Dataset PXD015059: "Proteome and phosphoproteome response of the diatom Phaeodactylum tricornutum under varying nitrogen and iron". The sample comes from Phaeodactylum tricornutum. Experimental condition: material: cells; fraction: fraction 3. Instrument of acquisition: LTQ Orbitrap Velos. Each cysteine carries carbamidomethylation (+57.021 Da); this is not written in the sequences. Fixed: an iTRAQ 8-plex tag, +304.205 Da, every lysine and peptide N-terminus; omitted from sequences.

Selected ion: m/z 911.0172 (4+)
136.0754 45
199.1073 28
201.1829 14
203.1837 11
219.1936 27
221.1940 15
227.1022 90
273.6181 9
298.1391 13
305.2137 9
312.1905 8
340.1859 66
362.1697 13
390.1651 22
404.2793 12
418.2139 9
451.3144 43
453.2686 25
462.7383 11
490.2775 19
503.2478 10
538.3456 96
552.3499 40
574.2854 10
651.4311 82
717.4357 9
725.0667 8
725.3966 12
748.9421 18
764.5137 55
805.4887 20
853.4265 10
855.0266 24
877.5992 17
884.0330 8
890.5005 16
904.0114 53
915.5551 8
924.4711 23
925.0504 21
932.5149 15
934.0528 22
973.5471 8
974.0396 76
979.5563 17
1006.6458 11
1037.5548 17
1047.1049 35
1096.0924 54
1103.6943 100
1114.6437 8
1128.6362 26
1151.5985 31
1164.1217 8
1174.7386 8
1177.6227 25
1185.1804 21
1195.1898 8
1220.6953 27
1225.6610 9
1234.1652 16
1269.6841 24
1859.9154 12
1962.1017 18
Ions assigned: {"451.3144": "y1", "538.3456": "y2", "651.4311": "y3", "764.5137": "y4", "877.5992": "y5", "1006.6458": "y6", "1103.6943": "y7", "552.3499": "y7++", "1174.7386": "y8", "404.2793": "b1", "717.4357": "b4", "904.0114": "b10++", "932.5149": "b11++", "1096.0924": "b14++", "1177.6227": "b15++", "1234.1652": "b16++", "1269.6841": "b17++", "748.9421": "b8-H3PO4++", "805.4887": "b9-H3PO4++", "855.0266": "b10-H3PO4++", "934.0528": "b12-H3PO4++", "974.0396": "b12-H2O++", "1047.1049": "b14-H3PO4++", "1128.6362": "b15-H3PO4++", "1185.1804": "b16-H3PO4++", "1225.6610": "b16-NH3++", "1220.6953": "b17-H3PO4++", "199.1073": "internal TP", "227.1022": "internal PE", "298.1391": "internal APE", "340.1859": "internal PEI", "390.1651": "internal PEY", "453.2686": "internal PEII", "503.2478": "internal PEYL", "574.2854": "internal PEYLA", "136.0754": "imm. Y", "305.2137": "cleaved tag"}
ID: VVVDKT(+79.97)YTLVGTPEYLAPEIILSK
Probability: 0.60
Not ruled out: VVVDKTYT(+79.97)LVGTPEYLAPEIILSK (confidence 0.40)
Same sequence; the site is what is uncertain.
Precursor neutral mass: 3640.040 Da